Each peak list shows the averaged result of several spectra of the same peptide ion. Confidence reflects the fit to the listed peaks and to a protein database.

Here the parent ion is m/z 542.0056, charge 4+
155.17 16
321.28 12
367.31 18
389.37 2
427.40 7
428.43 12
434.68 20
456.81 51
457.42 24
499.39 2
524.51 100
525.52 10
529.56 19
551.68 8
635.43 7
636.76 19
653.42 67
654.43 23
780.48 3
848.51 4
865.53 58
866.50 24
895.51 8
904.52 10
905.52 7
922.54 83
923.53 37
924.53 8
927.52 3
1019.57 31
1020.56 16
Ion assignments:
ion	m/z
y5	653.42
y7 +PD	865.53
y8 +G	922.54
y9 +P	1019.57
b3 +RRN	427.40
b4 +P	524.51
b8(2+)	456.81
b12(3+)	434.68
y2-NH3	321.28
y5-H2O	635.43
y7-NH3	848.51
y8-H2O	904.52
b8-NH3	895.51
b9-H2O(2+)	529.56
b4 M+1	525.52
y5 M+1	654.43
y7 M+1	866.50
y8 M+1	923.53
y9 M+1	1020.56
Shortlist:
  RRNPGDDTYAPGPDDTVYR (prob. 90%)
PTMs: none; Chemical formula: C91H137N29O33; Matched intensity: 83%

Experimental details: Sample from Zea mays. Peptides were fragmented with HCD. Fragments were measured at unit resolution, so match them within 0.5 m/z.